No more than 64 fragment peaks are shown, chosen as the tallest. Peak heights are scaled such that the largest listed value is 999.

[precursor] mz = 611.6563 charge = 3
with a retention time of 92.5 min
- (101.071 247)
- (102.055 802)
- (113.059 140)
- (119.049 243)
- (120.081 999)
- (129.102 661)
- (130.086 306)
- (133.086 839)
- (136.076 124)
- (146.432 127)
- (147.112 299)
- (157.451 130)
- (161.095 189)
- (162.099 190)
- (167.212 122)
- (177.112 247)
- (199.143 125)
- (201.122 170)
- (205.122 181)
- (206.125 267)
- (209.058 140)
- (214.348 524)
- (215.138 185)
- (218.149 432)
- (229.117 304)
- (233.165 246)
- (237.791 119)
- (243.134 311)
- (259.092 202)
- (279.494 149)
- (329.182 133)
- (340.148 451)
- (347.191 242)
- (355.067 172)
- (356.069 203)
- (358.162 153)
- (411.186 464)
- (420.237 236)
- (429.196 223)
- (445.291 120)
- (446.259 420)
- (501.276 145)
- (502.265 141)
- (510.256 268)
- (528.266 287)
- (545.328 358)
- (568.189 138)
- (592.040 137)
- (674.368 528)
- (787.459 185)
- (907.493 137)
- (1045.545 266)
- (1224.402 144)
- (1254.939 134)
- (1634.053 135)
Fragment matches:
ion	m/z
y1	147.11
y2	218.15
y3	347.19
y4	446.26
y5	545.33
y6	674.37
y7	787.46
y9	1045.55
b3	358.16
b4	429.20
b5	528.27
y1-H2O	129.10
y1-NH3	130.09
y2-NH3	201.12
y3-H2O	329.18
b3-H2O	340.15
b4-H2O	411.19
b5-H2O	510.26
a1	102.06
internal VV	199.14
internal IE-CO	215.14
internal DL	229.12
internal IE	243.13
internal EE	259.09
Imm-F	120.08
Suggested sequence: EDLAVFIEELEVVEAK
Posterior probability: 0.99
Runners-up: none found
PTMs: none | Molecular formula: C83H133N17O29 | Calculated mass: 1831.9455 Da | Precursor mass error: +0.8 ppm | Matched intensity: 59% | Cleavages seen: 11 of 15 | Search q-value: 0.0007 | Protein: DNA topoisomerase 2-alpha (Top2a, Q01320) | Position in protein: 1166-1181 | Taxon: Mus musculus | Measured neutral mass: 1831.947 Da | Order not fixed by the main ion series: E1-L3, F6-I7

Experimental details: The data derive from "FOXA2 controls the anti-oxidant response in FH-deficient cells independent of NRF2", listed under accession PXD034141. Derived from Mus musculus. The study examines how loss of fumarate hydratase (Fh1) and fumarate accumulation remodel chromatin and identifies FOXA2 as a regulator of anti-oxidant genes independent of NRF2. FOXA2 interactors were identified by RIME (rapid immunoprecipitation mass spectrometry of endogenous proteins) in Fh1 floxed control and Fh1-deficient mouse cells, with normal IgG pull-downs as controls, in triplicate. Conditions of this sample: strain: Fh1fl/fl cell line; material: cells; genotype: wild type (Fh1 floxed); time: 48 hours culture; extract: RIME immunoprecipitation, on-bead tryptic digest. For digestion, trypsin was used. Instrument and fragmentation method: Q Exactive HF, HCD.